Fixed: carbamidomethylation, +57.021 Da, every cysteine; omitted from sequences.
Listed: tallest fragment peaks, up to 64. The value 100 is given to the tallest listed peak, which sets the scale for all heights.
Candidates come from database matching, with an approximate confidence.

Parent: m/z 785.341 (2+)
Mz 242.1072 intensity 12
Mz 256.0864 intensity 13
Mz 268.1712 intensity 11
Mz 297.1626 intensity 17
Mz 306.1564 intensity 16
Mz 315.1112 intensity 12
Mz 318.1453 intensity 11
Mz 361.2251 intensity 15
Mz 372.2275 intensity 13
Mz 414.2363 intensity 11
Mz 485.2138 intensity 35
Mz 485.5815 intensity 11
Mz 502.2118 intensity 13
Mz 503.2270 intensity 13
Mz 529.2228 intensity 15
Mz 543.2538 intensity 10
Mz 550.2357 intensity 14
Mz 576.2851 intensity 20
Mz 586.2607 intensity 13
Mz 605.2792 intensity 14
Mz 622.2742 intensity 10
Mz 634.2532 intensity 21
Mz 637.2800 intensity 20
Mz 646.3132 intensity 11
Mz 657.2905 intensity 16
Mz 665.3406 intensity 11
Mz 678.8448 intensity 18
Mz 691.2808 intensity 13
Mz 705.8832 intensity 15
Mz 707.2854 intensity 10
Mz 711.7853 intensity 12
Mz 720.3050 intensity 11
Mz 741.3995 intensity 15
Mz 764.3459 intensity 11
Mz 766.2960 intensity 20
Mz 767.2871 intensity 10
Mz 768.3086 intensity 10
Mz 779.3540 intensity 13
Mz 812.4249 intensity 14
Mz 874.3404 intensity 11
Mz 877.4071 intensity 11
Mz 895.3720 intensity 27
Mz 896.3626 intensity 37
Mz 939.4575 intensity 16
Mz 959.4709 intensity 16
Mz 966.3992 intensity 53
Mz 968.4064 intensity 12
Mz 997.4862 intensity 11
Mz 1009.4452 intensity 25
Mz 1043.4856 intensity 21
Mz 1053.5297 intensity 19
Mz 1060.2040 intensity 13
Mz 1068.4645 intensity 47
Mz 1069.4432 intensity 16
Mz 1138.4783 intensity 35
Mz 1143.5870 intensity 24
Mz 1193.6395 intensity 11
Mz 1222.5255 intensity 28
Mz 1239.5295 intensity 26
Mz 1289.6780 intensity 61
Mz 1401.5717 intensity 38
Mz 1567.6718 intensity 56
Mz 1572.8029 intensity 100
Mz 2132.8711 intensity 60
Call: GICTATAEEACMAGK
Estimated confidence: fairly high, 90%
Modified residues: only the fixed ones
Chemical formula: C61H104N18O24S3
Backbone bonds with an ion: 6 of 14
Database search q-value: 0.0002
Organism: Mus musculus
Order taken from the database: G1-C3, A10-K15
Fragment ions:
966.40 y9
1138.48 y11
485.21 b5-H2O
895.37 y8
1239.53 y12
637.28 y6
657.29 b7-H2O
503.23 b5
691.28 y13-H2O(2+)
586.26 b6-H2O

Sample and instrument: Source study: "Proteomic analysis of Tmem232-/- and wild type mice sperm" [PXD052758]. The sample was sourced from Mus musculus. Sample conditions: material: sperm from caudal epididymis; time: 8 weeks old; multiplexed genotypes: Tmem232 knockout and wild type. Digest: trypsin. The instrument was timsTOF Pro. Charge deconvolution was applied to those fragments whose charge was readable.